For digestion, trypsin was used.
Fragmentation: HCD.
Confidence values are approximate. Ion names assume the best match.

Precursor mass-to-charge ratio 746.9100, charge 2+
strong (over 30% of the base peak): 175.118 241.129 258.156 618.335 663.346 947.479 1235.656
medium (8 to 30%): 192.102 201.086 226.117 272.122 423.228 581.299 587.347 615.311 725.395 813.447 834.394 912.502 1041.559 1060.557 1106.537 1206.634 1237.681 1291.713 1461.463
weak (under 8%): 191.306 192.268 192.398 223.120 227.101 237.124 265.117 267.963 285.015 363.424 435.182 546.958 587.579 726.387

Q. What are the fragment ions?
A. y11+ = 1235.656 | b2-NH3+ = 241.129 | b2+ = 258.156 | y1+ = 175.118 | y11++ = 618.335 | b6-NH3+ = 663.346 | y7+ = 813.447 | y8+ = 912.502 | b10+ = 1106.537 | y9+ = 1041.559 | y5+ = 587.347 | b5+ = 581.299 | internal-EA = 201.086 | internal-PE = 227.101

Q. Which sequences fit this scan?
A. TRPPEVPEAEVLR
Probability correct: 0.99
Alternatives: none found

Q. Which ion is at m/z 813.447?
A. m/z 813.447 is y7+: the last 7 residues (PEAEVLR), charge 1+.

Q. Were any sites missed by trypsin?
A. It has none.

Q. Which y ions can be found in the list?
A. y1, y5, y7, y8, y9 and y11.